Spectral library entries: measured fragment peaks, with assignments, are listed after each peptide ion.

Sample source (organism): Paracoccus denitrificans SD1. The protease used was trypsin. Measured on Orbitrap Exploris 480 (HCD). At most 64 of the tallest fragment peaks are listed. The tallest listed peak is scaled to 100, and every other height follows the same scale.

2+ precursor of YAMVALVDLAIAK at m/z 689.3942
101.509:4.14%
104.053:32.37% (imm M)
120.081:4.12%
129.103:3.53% (y1-H2O)
136.076:46.31% (imm Y)
147.113:5.42% (y1)
157.134:2.05% (AL-CO internal)
158.100:3.80%
171.113:2.88% (VA internal)
175.090:2.21% (AM-CO internal)
175.119:1.95%
185.128:4.30% (AL internal)
203.085:6.21% (AM internal)
203.121:31.23% (MV-CO internal)
207.113:47.95% (a2)
218.150:12.52% (y2)
231.116:13.55% (MV internal)
235.108:100.00% (b2)
284.197:3.74% (VAL internal)
300.155:6.27% (DLA internal)
302.153:15.77% (AMV internal)
306.145:5.11%
321.127:20.14%
328.188:3.83% (LVD internal)
331.234:11.54% (y3)
334.176:4.00%
366.148:43.12% (b3)
371.193:1.95%
373.189:7.02% (AMVA internal)
392.164:2.56%
399.223:11.55% (ALVD internal)
402.271:12.30% (y4)
405.213:6.16%
413.238:7.12% (DLAI internal)
415.238:2.89% (MVAL internal)
419.229:2.17%
437.229:9.04%
465.216:6.20% (b4)
470.262:4.62%
484.279:5.91%
486.272:2.84%
491.232:2.46%
508.257:3.51% (a5)
512.308:13.89%
515.356:13.81% (y5)
536.253:4.82% (b5)
555.349:2.17%
583.344:19.20%
625.392:2.45%
630.382:19.59% (y6)
649.341:2.46% (b6)
654.386:2.91%
682.416:4.68%
696.429:4.86%
714.389:2.27%
729.450:32.52% (y7)
767.465:2.27%
795.497:2.22%
813.455:2.28%
842.535:35.69% (y8)
913.571:79.69% (y9)
1012.639:30.30% (y10)
1143.680:17.02% (y11)
1214.724:4.52% (y12)
Probability correct: 99%

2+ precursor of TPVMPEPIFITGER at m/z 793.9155
128.736:5.32%
128.848:2.14%
136.076:2.39%
145.097:1.69%
155.081:2.01%
169.133:6.47% (PV-CO internal)
171.113:8.27% (a2)
173.092:3.78%
175.119:7.60% (y1)
187.144:12.25%
197.128:12.16% (PV internal)
199.108:17.57% (b2)
200.102:3.06%
203.122:1.85%
215.139:5.56%
227.103:7.68% (PE internal)
243.133:1.82%
280.165:6.30% (b3-H2O)
298.176:50.05% (b3)
301.150:2.15%
309.192:2.22%
328.170:6.33% (PVM internal)
353.218:5.24%
358.143:2.10% (MPE internal)
401.221:8.07% (a4)
411.205:4.10% (b4-H2O)
429.217:18.76% (b4)
462.229:2.84% (y4)
466.763:6.02% (y8++)
483.253:2.54%
500.283:10.92%
529.814:2.10%
555.791:1.93%
579.812:5.44% (y10++)
596.809:2.63%
597.306:2.64%
613.367:9.23%
632.327:1.68%
645.331:6.03% (y11++)
655.309:1.83% (b6)
705.362:1.71% (y6-NH3)
714.341:2.32%
722.385:4.14% (y6)
742.409:12.48%
771.375:2.65%
855.492:20.76%
925.450:2.24%
932.519:23.89% (y8)
968.579:8.39%
978.478:2.05%
1038.535:3.57%
1058.620:2.67%
1061.562:5.03% (y9)
1096.640:4.26%
1098.621:1.76%
1109.574:3.01%
1158.615:100.00% (y10)
1168.681:1.60%
1281.655:1.71%
1284.710:1.84%
1289.656:18.92% (y11)
1388.726:8.25% (y12)
1409.720:1.56%
1410.730:1.64%
Probability correct: 99%

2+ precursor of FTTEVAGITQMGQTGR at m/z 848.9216
120.081:10.57% (imm F)
124.396:5.34%
129.102:3.55%
143.117:2.17% (VA-CO internal)
171.113:1.61% (VA internal)
175.119:7.61% (y1)
176.107:4.48%
185.091:3.94% (TT-H2O internal)
203.102:5.66% (TT internal)
213.087:3.82%
221.129:8.94% (a2)
229.118:3.34% (EV internal)
231.094:14.73%
231.114:5.40% (b2-H2O)
232.140:4.98% (y2)
249.123:12.85% (b2)
312.155:3.77% (TEV-H2O internal)
314.144:5.91%
330.165:12.84% (TEV internal)
332.162:13.84% (b3-H2O)
333.191:6.57% (y3)
350.170:3.17% (b3)
401.205:3.27% (TEVA internal)
413.206:1.71%
419.240:4.37%
431.215:7.92% (TTEV internal)
443.192:7.65%
451.219:5.33% (a4)
461.200:14.32% (b4-H2O)
479.213:18.73% (b4)
484.239:3.40%
502.252:3.01%
518.270:17.63% (y5)
532.254:1.55%
533.263:2.89%
542.262:6.98%
550.296:6.23%
560.270:8.61% (b5-H2O)
578.286:5.63% (b5)
613.302:5.35%
631.303:3.98% (b6-H2O)
649.310:17.80%
684.319:3.93%
684.824:4.12%
688.333:3.85% (b7-H2O)
706.341:4.33% (b7)
760.346:1.59% (y7-NH3)
777.367:16.78% (y7)
830.878:1.58%
839.383:7.47%
839.885:14.33%
861.389:1.60% (y8-NH3)
878.414:74.90% (y8)
991.497:16.69% (y9)
1030.515:1.62% (b10-H2O)
1031.489:3.34%
1048.520:100.00% (b10)
1080.490:3.99%
1102.535:3.37% (y11-NH3)
1119.557:96.00% (y11)
1218.626:31.52% (y12)
1277.543:1.57%
1347.673:11.15% (y13)
1448.716:10.00% (y14)
Probability correct: 99%